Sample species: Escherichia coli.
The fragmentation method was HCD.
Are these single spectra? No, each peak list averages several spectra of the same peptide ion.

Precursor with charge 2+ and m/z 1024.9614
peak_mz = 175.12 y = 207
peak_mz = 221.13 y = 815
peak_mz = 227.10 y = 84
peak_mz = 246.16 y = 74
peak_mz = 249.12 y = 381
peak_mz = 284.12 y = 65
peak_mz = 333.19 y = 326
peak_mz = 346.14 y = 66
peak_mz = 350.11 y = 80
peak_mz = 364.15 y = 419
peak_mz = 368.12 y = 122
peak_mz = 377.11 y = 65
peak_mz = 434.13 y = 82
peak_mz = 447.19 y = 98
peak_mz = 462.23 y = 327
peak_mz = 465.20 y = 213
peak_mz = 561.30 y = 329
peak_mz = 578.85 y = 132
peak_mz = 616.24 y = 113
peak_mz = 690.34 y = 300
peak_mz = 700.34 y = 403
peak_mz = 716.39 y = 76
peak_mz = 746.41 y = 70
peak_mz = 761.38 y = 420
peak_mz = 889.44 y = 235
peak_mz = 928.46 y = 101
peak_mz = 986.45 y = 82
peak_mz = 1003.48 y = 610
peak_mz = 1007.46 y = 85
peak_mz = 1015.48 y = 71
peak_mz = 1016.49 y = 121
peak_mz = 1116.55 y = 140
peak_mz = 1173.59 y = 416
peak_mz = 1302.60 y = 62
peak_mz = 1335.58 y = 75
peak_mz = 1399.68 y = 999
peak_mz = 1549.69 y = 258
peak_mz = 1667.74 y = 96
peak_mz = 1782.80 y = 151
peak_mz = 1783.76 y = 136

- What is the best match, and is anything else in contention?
  TF(+47.98)DTHPEGLNQAEVESAR [0.99]

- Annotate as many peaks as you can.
  175.12 (y1) | 227.10 (internal PE) | 246.16 (y2) | 284.12 (internal PEG) | 333.19 (y3) | 462.23 (y4) | 561.30 (y5) | 690.34 (y6) | 700.34 (y13^2+) | 761.38 (y7) | 889.44 (y8) | 986.45 (y9-17) | 1003.48 (y9) | 1116.55 (y10) | 1173.59 (y11) | 1399.68 (y13)

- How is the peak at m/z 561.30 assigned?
  mz=561.30; ion=y5; description=the last 5 residues (VESAR), charge 1+